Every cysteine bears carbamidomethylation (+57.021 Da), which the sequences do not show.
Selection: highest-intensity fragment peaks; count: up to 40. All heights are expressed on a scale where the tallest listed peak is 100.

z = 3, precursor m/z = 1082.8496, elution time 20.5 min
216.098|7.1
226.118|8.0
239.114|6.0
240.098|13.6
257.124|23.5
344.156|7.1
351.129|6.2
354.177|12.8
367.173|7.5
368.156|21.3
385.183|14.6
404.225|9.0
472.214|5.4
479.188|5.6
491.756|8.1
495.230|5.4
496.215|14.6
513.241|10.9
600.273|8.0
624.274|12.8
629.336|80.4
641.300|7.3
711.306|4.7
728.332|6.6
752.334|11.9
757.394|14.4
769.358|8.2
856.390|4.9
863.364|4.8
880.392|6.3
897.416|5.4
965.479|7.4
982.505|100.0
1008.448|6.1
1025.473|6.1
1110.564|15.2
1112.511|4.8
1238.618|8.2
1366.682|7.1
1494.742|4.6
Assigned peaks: b2 = 216.098; internal QP = 226.118; internal QQ = 257.124; b3 = 344.156; internal QQP = 354.177; internal QQQ = 385.183; y3 = 404.225; b4 = 472.214; y8(2+) = 491.756; internal QQQQ = 513.241; b5 = 600.273; y5 = 629.336; b6-NH3 = 711.306; b6 = 728.332; y6 = 757.394; b7 = 856.390; y8-NH3 = 965.479; y8 = 982.505; y9 = 1110.564; b9 = 1112.511; y10 = 1238.618; y11 = 1366.682; y12 = 1494.742
Sequences that fit:
- SQQQQQQQQQQQQQQQQQPQQPQTQR | 99%
Modifications: none | Theoretical neutral mass: 3245.5270 Da | Intensity explained: 71% | Bonds covered: 15 of 25 | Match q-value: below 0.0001 | Species: Chaetomium thermophilum | Observed mass: 3245.527 Da

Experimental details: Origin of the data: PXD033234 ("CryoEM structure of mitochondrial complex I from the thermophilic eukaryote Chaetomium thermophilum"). Sample species: Thermochaetoides thermophila. Digested with trypsin. Setup: Orbitrap Fusion Lumos, HCD.